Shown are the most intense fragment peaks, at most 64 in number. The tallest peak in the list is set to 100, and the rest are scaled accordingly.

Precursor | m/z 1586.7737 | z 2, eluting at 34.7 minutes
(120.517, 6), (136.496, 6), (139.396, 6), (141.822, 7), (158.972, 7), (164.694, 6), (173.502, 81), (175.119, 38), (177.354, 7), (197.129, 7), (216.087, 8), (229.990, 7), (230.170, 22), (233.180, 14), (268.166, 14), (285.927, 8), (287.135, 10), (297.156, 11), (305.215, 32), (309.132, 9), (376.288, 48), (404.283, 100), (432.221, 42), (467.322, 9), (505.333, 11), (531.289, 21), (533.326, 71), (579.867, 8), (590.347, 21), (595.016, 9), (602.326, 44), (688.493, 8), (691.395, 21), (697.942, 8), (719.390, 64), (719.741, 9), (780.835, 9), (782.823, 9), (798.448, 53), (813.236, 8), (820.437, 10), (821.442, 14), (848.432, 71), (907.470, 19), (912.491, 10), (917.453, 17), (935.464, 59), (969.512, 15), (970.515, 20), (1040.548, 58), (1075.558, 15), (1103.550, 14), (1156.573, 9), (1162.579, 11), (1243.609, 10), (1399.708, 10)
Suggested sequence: [TMTpro]-VEGEESPAGPAAATASSNSDAGNPVAVQER (99%)
Molecular formula: C124[13C]7H211N37[15N]2O52 | Theoretical neutral mass: 3171.5241 Da | Mass error: +2.8 ppm | Share of listed intensity explained: 73% | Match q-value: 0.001 | Taxon: Rattus norvegicus | Order not shown by the fragments: P7-A8, G9-A12, A13-D20, P24-V25, Q28-E29
Peak annotations:
| m/z | ion |
|---|---|
| 404.283 | b1 |
| 533.326 | b2 |
| 848.432 | b5 |
| 719.390 | b4 |
| 935.464 | b6 |
| 1040.548 | y10 |
| 798.448 | y7 |
| 376.288 | a1 |
| 602.326 | y5 |
| 432.221 | y3 |
| 175.119 | y1 |
| 305.215 | intact tag |
| 691.395 | a4 |
| 531.289 | y4 |
| 590.347 | b3 |
| 907.470 | a6 |
| 917.453 | b6-H2O |
| 969.512 | y9 |
| 1075.558 | a8 |
| 268.166 | internal-PVA |
| 1103.550 | b8 |
| 505.333 | a2 |
| 297.156 | internal-AGPA |
| 820.437 | a5 |
| 287.135 | y2-NH3 |
| 912.491 | y8 |
| 1399.708 | b12 |
| 197.129 | internal-PV |

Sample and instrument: Sample species: Rattus norvegicus. Sample conditions: material: whole brain. The sample was digested using trypsin. The instrument in this experiment was Orbitrap Fusion; ions were fragmented by HCD.